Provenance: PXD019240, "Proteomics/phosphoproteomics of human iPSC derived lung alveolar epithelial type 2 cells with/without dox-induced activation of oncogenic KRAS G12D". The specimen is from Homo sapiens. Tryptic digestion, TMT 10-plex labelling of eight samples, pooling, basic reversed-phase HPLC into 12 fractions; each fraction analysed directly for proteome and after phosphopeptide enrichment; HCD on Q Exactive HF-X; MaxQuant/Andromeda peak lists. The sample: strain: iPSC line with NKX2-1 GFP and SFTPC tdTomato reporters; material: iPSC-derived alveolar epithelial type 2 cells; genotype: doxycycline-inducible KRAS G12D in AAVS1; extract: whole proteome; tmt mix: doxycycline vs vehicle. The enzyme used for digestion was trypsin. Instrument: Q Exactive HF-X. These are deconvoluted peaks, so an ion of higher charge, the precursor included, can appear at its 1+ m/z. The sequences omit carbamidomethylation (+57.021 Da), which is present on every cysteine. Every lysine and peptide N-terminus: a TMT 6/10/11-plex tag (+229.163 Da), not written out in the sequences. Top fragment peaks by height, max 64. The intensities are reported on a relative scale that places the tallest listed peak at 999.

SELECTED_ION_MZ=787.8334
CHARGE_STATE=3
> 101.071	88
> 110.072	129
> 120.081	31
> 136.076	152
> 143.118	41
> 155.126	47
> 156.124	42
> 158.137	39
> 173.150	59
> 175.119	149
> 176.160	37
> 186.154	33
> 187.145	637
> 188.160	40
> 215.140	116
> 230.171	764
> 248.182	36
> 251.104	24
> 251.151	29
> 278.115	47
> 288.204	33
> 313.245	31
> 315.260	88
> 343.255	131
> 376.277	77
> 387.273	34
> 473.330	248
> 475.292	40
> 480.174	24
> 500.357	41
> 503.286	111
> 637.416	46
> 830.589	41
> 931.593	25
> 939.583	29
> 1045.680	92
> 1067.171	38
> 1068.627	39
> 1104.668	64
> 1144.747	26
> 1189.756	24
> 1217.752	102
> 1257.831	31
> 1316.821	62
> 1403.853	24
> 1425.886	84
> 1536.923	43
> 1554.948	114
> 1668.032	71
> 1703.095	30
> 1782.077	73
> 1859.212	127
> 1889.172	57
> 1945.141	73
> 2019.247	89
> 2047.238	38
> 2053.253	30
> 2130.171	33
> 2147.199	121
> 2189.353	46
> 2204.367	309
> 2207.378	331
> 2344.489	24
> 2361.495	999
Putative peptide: LCPFKLVSQKPK, very strong, 99%
Molecular formula: C99[13C]16H193N21[15N]4O24S | Monoisotopic mass: 2360.4789 Da | Mass error: -0.2 ppm | Backbone bonds with an ion: 9 of 11 | From protein: Glucosidase 2 subunit beta (PRKCSH, P14314) | Location: 427-438 | Organism: Homo sapiens | Neutral mass: 2360.478 Da
Marked peaks: 101.071 -> immonium Q, 120.081 -> immonium F, 230.171 -> whole tag, 315.260 -> a1, 343.255 -> b1, 376.277 -> y1, 473.330 -> y2, 475.292 -> a2, 503.286 -> b2, 830.589 -> y3, 1045.680 -> y5, 1104.668 -> b5, 1144.747 -> y6, 1189.756 -> a6, 1217.752 -> b6, 1257.831 -> y7, 1316.821 -> b7, 1403.853 -> b8, 1859.212 -> y10, 1889.172 -> b10, 2019.247 -> y11, 2361.495 -> precursor